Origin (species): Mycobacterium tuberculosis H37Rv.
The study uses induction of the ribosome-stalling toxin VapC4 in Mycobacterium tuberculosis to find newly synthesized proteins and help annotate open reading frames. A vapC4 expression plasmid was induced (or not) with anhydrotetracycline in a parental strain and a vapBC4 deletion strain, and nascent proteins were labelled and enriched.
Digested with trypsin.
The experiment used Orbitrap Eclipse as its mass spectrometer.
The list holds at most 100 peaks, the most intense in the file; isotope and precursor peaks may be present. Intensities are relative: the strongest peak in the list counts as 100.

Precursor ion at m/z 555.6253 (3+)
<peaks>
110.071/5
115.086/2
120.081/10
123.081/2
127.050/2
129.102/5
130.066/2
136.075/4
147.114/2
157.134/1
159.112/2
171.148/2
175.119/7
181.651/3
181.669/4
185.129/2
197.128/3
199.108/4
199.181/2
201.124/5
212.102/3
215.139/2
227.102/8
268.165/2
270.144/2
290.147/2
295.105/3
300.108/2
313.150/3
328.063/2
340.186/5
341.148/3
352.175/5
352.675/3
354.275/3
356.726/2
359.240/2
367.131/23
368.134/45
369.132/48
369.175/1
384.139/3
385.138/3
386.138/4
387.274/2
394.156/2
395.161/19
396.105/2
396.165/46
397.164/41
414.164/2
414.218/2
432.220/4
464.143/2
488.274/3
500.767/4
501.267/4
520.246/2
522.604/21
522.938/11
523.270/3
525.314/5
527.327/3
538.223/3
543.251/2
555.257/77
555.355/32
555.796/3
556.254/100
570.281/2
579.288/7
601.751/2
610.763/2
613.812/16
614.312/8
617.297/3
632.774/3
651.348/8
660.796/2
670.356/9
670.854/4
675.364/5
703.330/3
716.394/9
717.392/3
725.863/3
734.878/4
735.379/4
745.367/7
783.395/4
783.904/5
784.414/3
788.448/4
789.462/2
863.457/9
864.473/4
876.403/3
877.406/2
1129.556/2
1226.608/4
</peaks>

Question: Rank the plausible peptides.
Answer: VPELPEHFAEELVR
ID confidence: 0.99

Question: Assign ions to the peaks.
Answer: y1 (175.12), y3 (387.27), y6 (716.39), y7 (863.46), y8^2 (500.77), y9 (1129.56), y10 (1226.61), y10^2 (613.81), y11^2 (670.36), y12^2 (734.88), y13^2 (783.40), y13^3 (522.60), b2 (197.13), y12-H2O^2 (725.86), Imm-H (110.07), Imm-F (120.08), y8^2 isotope (501.27), y13^3 isotope (522.94), y13^3 2nd isotope (523.27), y10^2 isotope (614.31), y11^2 isotope (670.85), y6 isotope (717.39), y12^2 isotope (735.38), y13^2 isotope (783.90)